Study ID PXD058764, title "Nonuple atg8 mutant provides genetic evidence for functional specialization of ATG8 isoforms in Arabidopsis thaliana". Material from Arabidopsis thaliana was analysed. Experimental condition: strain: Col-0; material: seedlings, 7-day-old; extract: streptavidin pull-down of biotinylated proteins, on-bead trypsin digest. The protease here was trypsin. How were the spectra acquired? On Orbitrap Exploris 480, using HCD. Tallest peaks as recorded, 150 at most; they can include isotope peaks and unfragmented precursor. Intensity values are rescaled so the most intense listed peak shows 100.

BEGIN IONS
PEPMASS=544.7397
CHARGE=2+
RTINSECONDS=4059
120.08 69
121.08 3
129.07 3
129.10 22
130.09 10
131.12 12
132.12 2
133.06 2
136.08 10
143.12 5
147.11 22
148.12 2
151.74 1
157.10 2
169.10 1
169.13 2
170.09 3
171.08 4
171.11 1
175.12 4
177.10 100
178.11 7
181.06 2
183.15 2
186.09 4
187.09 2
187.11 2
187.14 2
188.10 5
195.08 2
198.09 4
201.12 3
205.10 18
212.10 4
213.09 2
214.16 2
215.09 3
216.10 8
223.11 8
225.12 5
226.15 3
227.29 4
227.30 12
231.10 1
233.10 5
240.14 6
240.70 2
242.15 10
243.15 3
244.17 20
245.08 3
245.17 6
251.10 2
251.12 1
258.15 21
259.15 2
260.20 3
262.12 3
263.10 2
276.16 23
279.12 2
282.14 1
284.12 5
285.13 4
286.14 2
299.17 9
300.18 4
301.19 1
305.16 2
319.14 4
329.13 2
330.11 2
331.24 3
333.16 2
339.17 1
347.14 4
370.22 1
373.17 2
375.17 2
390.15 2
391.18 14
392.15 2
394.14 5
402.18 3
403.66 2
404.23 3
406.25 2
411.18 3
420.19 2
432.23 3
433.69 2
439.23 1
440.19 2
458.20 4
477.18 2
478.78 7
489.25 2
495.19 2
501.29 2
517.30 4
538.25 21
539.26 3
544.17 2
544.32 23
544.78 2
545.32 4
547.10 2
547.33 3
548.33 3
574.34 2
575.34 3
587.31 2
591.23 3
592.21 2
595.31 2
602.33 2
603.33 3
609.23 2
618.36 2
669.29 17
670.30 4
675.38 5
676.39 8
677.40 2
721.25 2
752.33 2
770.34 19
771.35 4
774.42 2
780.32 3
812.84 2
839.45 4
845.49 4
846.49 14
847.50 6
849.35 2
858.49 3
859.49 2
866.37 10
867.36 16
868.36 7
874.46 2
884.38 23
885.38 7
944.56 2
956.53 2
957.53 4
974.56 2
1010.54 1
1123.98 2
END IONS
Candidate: GFNTMFDEK (secure, 99%)
Precursor mass error: +0.4 ppm
Explained intensity: 58%
Cleavages seen: 7 of 8
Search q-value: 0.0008
Precursor neutral mass: 1087.465 Da
Fragment annotation: 147.11 is y1, 276.16 is y2, 391.18 is y3, 538.25 is y4, 669.29 is y5, 770.34 is y6, 884.38 is y7, 205.10 is b2, 319.14 is b3, 420.19 is b4, 129.10 is y1-18, 130.09 is y1-17, 258.15 is y2-18, 373.17 is y3-18, 752.33 is y6-18, 866.37 is y7-18, 867.36 is y7-17, 433.69 is y7-18(2+), 402.18 is b4-18, 177.10 is a2, 188.10 is int. NT-28, 198.09 is int. NT-18, 215.09 is int. TM-18, 216.10 is int. NT, 233.10 is int. TM, 245.08 is int. DE, 251.12 is int. MF-28, 262.12 is int. FN, 263.10 is int. FD, 279.12 is int. MF, 329.13 is int. NTM-18, 347.14 is int. NTM, 392.15 is int. FDE, 394.14 is int. MFD, 495.19 is int. TMFD, 120.08 is immonium F, 121.08 is immonium F 13C, 148.12 is y1 13C, 178.11 is a2 13C, 259.15 is y2-18 13C, 539.26 is y4 13C, 670.30 is y5 13C, 771.35 is y6 13C, 868.36 is y7-17 13C, 885.38 is y7 13C